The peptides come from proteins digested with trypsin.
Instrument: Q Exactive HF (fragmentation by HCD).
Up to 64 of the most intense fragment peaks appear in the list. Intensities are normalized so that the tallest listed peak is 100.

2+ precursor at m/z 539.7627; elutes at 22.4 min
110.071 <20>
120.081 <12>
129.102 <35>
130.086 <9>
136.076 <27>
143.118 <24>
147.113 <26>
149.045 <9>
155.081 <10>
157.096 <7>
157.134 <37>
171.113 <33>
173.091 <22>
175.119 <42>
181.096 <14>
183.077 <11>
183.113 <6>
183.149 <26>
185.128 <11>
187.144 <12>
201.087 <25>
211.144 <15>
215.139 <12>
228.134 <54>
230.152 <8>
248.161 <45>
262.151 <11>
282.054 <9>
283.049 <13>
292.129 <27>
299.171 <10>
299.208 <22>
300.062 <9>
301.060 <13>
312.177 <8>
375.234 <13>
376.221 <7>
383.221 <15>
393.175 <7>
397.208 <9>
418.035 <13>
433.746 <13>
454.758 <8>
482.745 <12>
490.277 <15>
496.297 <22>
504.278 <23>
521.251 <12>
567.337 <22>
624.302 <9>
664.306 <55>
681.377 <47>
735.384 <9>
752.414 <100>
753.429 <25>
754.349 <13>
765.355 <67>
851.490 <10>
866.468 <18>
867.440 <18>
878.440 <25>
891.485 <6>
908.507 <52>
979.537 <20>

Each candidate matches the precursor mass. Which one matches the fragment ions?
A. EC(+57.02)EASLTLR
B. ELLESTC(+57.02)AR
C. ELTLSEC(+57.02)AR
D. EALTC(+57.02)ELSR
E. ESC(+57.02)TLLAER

Answer: D

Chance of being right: 0.99
Peak assignments: 173.091 [a2]; 175.119 [y1]; 183.077 [b2-18]; 201.087 [b2]; 262.151 [y2]; 375.234 [y3]; 397.208 [b4-18]; 504.278 [y4]; 664.306 [y5]; 765.355 [y6]; 878.440 [y7]